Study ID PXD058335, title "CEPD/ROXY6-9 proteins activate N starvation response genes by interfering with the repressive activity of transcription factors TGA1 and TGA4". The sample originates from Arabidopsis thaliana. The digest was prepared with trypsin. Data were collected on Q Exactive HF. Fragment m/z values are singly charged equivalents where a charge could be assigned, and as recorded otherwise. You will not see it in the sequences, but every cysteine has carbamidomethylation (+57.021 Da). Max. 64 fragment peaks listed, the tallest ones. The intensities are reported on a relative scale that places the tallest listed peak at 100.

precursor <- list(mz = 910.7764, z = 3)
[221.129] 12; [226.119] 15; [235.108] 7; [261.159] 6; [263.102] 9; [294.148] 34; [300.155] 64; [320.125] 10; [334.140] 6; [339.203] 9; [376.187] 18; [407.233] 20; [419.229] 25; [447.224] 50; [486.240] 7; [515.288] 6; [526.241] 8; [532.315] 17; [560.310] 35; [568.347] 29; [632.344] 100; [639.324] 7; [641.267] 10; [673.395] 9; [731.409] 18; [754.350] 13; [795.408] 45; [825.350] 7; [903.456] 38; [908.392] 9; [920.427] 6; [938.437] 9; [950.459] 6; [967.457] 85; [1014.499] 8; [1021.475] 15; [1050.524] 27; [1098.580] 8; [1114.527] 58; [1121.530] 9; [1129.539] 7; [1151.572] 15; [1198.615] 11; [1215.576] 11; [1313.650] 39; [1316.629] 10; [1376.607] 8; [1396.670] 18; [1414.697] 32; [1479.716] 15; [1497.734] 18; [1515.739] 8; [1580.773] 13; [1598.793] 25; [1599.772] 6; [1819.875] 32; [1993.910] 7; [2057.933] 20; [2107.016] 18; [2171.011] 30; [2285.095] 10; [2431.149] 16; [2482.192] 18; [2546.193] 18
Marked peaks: internal PQ = 226.119 | internal DF-CO = 235.108 | internal FI = 261.159 | internal DF = 263.102 | y_2 = 294.148 | b_3 = 300.155 | internal FGD = 320.125 | internal PQI = 339.203 | internal LDF = 376.187 | y_3 = 407.233 | a_4 = 419.229 | b_4 = 447.224 | internal PQIM(+15.99) = 486.240 | internal LGW(+31.99)H = 526.241 | a_5 = 532.315 | b_5 = 560.310 | y_5-CH4SO = 568.347 | y_5 = 632.344 | b_6 = 673.395 | y_6-CH4SO = 731.409 | y_6 = 795.408 | y_8-CH4SO = 903.456 | y_8 = 967.457 | y_9-CH4SO = 1050.524 | y_9 = 1114.527 | y_10-CH4SO = 1151.572 | b_10 = 1198.615 | y_10 = 1215.576 | b_11 = 1313.650 | y_11 = 1316.629 | b_12 = 1414.697 | b_13-H2O = 1497.734 | b_13 = 1515.739 | b_14-H2O = 1598.793 | y_17 = 2057.933 | y_18-CH4SO = 2107.016 | y_18 = 2171.011 | y_20 = 2431.149 | y_21-CH4SO = 2482.192 | y_21 = 2546.193
Candidates, best first: {"ALDFILGW(+31.99)HLDTTTFGDYPQIM(+15.99)K": "highly likely"}
Explained intensity: 81%
Backbone bonds with an ion: 15 of 22
Observed mass: 2729.307 Da
Order not shown by the fragments: A1-L2, G7-L10, G16-D17, P19-Q20, M22-K23